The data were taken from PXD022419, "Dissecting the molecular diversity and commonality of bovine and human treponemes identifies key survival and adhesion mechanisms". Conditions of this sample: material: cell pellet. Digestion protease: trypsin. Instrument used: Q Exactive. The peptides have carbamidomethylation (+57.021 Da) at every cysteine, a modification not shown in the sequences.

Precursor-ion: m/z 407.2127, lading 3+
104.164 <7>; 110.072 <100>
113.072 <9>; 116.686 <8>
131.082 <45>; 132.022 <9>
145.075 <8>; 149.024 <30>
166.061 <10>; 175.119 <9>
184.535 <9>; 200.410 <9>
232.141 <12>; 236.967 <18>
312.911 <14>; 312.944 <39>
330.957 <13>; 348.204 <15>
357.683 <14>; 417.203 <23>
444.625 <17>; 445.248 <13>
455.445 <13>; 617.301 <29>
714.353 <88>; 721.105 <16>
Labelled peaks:
| m/z | ion |
|---|---|
| 175.12 | y(1)+ |
| 232.14 | y(2)+ |
| 445.25 | y(4)+ |
| 617.30 | y(6)+ |
| 714.35 | y(7)+ |
| 357.68 | y(7)++ |
| 417.20 | y(8)-H2O++ |
| 131.08 | a(2)+ |
| 348.20 | internal-PIH |
| 110.07 | immonium H |
Candidate: GTPIHPGDNVGR, probable
Modifications: none | Calculated mass: 1218.6105 Da | Mass error: +4.7 ppm | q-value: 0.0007 | From protein: Large ribosomal subunit protein bL27 (rpmA, A0AA87NSS1)